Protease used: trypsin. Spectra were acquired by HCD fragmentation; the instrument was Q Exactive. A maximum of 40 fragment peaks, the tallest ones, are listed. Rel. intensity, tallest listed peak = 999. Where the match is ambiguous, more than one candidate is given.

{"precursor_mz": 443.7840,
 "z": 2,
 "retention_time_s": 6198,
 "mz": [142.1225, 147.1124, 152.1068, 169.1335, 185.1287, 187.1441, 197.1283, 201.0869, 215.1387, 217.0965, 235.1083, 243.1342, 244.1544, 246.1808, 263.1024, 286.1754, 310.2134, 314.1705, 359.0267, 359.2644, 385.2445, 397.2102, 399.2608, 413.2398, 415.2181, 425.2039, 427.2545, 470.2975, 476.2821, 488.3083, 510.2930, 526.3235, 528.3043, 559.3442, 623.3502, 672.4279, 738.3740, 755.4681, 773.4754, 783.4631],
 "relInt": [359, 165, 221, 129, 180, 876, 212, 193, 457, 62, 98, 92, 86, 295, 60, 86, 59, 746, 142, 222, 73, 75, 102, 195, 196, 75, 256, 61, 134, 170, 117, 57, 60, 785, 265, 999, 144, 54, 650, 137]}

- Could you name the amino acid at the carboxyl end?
  K = lysine.

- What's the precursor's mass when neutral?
  885.553 Da, from (m/z − 1.00728) × 2.

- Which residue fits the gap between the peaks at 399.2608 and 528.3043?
  The two peaks differ by 129.0435; this matches glutamate (E), residue mass 129.0426.

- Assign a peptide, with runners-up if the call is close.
  LTIAELVK
Certainty: 99%

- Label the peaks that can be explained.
  147.1124 = y1 | 246.1808 = y2 | 359.2644 = y3 | 488.3083 = y4 | 559.3442 = y5 | 672.4279 = y6 | 773.4754 = y7 | 215.1387 = b2 | 399.2608 = b4 | 528.3043 = b5 | 470.2975 = y4-H2O | 755.4681 = y7-H2O | 197.1283 = b2-H2O | 310.2134 = b3-H2O | 510.2930 = b5-H2O | 187.1441 = a2 | 185.1287 = internal-IA | 201.0869 = internal-AE | 243.1342 = internal-EL | 286.1754 = internal-TIA | 314.1705 = internal-IAE | 413.2398 = internal-AELV | 415.2181 = internal-TIAE | 427.2545 = internal-IAEL

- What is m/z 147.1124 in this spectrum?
  The ion y1 accounts for m/z 147.1124: the last residue (K), charge 1+.

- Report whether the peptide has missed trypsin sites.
  Zero missed sites.

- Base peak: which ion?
  m/z 672.4279 is due to y6, that is, the last 6 residues (IAELVK), charge 1+.

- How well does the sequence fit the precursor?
  m/z calculated: 443.7840. Resulting error: -0.1 ppm.